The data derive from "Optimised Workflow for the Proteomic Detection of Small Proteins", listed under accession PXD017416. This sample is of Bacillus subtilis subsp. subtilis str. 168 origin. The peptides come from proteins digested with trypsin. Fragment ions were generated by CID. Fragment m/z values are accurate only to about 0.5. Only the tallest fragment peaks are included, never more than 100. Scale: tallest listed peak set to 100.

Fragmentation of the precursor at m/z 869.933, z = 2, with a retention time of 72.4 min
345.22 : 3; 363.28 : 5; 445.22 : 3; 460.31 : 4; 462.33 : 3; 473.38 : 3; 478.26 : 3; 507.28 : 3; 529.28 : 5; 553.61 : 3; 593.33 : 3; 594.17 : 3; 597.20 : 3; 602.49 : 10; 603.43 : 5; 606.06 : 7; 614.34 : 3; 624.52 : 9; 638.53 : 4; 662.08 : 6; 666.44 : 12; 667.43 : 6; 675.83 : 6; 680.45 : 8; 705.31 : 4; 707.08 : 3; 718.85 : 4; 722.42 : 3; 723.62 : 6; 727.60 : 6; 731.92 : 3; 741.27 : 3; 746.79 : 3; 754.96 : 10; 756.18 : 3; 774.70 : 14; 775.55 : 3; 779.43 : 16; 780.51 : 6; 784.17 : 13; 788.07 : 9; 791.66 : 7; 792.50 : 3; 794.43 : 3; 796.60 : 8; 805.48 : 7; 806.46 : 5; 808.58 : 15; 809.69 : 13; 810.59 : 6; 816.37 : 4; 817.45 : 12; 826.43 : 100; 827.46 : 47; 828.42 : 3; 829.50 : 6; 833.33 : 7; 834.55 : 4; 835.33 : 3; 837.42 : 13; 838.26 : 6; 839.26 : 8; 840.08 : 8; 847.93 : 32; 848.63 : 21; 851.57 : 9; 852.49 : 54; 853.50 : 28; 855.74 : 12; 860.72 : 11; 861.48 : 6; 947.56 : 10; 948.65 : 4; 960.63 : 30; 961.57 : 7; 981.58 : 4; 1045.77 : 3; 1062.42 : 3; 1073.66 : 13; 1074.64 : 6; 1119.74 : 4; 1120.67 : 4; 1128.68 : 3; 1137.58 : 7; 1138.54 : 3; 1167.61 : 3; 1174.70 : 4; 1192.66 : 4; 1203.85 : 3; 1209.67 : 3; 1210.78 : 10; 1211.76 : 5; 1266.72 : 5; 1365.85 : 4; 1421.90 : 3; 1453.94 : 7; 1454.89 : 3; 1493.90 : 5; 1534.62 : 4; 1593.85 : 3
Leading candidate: [Carbamidomethyl]-DINEHLSVGDEVQVK (85%) / anything else (15%)
Chemical formula: C73H119N21O28 | Theoretical neutral mass: 1737.8533 Da | Intensity explained: 28% | Backbone bonds with an ion: 10 of 14 | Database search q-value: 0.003 | Protein: General stress protein 13 (yugI, P80870) | Location: 47-61 | Precursor neutral mass: 1737.851 Da
Peaks accounted for: 473.38 y(4), 529.28 b(4), 602.49 y(5), 603.43 y(5) isotope, 666.44 b(5), 667.43 b(5) isotope, 774.70 y(7), 775.55 y(7) isotope, 779.43 b(6), 780.51 b(6) isotope, 784.17 y(14)++, 848.63 b(7)-H2O, 947.56 b(8)-H2O, 960.63 y(9), 961.57 y(9) isotope, 1073.66 y(10), 1074.64 y(10) isotope, 1120.67 b(10)-NH3, 1137.58 b(10), 1138.54 b(10) isotope, 1192.66 y(11)-H2O, 1210.78 y(11), 1211.76 y(11) isotope, 1266.72 b(11), 1365.85 b(12), 1453.94 y(13), 1454.89 y(13) isotope, 1493.90 b(13)